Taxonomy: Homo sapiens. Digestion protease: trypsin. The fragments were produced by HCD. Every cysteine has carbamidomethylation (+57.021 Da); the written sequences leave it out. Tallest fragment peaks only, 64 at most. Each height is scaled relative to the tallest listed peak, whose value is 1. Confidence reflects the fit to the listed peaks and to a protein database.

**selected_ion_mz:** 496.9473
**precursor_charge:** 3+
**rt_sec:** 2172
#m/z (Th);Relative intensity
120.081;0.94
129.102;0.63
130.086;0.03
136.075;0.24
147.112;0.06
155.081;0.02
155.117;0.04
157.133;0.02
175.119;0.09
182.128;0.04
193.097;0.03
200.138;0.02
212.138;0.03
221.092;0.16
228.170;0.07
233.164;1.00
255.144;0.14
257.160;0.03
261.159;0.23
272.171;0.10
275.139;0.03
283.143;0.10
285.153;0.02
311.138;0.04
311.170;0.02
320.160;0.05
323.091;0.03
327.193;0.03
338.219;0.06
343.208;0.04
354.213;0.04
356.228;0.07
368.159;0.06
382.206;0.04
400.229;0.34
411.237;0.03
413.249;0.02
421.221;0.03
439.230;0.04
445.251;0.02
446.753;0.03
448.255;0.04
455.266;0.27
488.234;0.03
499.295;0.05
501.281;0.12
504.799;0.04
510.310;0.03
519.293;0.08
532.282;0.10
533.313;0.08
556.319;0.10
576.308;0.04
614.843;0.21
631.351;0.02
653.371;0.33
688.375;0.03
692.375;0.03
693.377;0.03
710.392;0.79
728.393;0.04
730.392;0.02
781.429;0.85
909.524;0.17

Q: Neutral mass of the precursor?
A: 1487.820 Da, which is the difference m/z − 1.00728 multiplied by 3.

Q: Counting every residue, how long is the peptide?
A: Its length is 15 residues.

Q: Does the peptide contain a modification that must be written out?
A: None to report.

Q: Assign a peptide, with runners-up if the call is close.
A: LFYGVKAGPGVGAPR
Certainty: 99%

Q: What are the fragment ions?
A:
120.081: imm F
136.075: imm Y
155.081: int(GP)
175.119: y1
193.097: int(YG-28)
200.138: int(KA)
221.092: int(YG)
228.170: int(VK)
233.164: a2
255.144: y2-17
257.160: int(KAG)
261.159: b2
272.171: y2
283.143: int(FY-28)
285.153: int(GVGA)
311.138: int(FY)
311.170: int(GPGV)
320.160: int(YGV)
327.193: y7^2
343.208: y3
354.213: int(KAGP)
356.228: int(GVKA)
368.159: int(FYG)
382.206: int(PGVGA)
400.229: y4
446.753: y10-17^2
448.255: int(YGVK)
455.266: y10^2
499.295: y5
504.799: y11^2
533.313: y12^2
556.319: y6
614.843: y13^2
653.371: y7
688.375: y14^2
710.392: y8
781.429: y9
909.524: y10

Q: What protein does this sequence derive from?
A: Phostensin (PPP1R18, Q6NYC8), residues 452 to 466.

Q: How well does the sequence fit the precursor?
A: m/z (calc) = 496.9489; error = -3.2 ppm.

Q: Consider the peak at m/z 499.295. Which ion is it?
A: That peak, m/z 499.295, is y5: the last 5 residues (VGAPR), charge 1+.